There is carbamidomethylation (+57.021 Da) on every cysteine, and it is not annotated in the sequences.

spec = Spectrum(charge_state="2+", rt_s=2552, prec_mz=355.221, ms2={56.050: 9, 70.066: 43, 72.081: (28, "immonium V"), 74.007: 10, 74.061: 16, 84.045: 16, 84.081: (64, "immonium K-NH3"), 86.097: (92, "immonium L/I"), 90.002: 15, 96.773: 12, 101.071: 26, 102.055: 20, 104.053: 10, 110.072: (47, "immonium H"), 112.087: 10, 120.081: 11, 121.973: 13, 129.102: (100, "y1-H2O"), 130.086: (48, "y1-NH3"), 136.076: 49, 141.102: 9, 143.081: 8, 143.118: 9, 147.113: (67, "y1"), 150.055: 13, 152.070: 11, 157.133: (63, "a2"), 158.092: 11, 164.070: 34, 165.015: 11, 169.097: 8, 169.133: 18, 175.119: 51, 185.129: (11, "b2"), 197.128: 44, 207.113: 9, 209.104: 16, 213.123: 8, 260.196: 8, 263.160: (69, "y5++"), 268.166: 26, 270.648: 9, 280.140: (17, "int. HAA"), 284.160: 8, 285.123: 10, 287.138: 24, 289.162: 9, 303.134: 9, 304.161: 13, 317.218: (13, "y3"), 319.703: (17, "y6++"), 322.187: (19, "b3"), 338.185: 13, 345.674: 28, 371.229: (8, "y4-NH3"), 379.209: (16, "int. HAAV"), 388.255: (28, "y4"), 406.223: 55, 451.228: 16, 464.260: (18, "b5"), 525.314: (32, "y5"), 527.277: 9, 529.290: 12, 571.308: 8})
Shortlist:
1) ALHAAVK (confidence 95%)
PTMs: none; Share of listed intensity explained: 49%; Bonds covered: 6 of 6; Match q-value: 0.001; Neutral mass: 708.427 Da

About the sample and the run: Proteins were subjected to digestion with trypsin. Tandem mass spectra were obtained on Q Exactive by means of HCD fragmentation.